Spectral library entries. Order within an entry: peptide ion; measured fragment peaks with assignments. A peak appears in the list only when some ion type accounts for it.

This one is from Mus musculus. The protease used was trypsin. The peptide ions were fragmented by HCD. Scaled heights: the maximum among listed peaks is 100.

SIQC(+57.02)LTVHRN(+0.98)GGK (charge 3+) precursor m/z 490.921
101.071 / 12 <immonium Q>
110.072 / 6 <immonium H>
129.102 / 27 <y1-H2O>
130.086 / 14 <y1-NH3>
133.043 / 3 <immonium C(cam)>
147.113 / 19 <y1>
173.129 / 100 <a2>
197.129 / 2 <int. LT-H2O>
201.124 / 8 <b2>
215.139 / 3 <int. LT>
246.127 / 9 <int. C(+57.02)L-CO>
261.156 / 8 <y3>
274.122 / 3 <int. C(+57.02)L>
289.097 / 5 <int. QC(+57.02)>
335.175 / 4 <y6^2>
357.159 / 4 <int. C(+57.02)LT-H2O>
375.169 / 3 <int. C(+57.02)LT>
376.182 / 3 <y4>
384.709 / 3 <y7^2>
435.233 / 5 <y8^2>
515.258 / 2 <y5-NH3>
532.284 / 8 <y5>
571.791 / 6 <y10^2>
626.815 / 10 <y11-H2O^2>
627.310 / 16 <y11-NH3^2>
635.820 / 3 <y11^2>
652.315 / 3 <y6-NH3>
669.342 / 21 <y6>
768.411 / 11 <y7>
851.449 / 2 <y8-H2O>
852.434 / 2 <y8-NH3>
869.459 / 16 <y8>
982.544 / 11 <y9>
ID confidence: 98%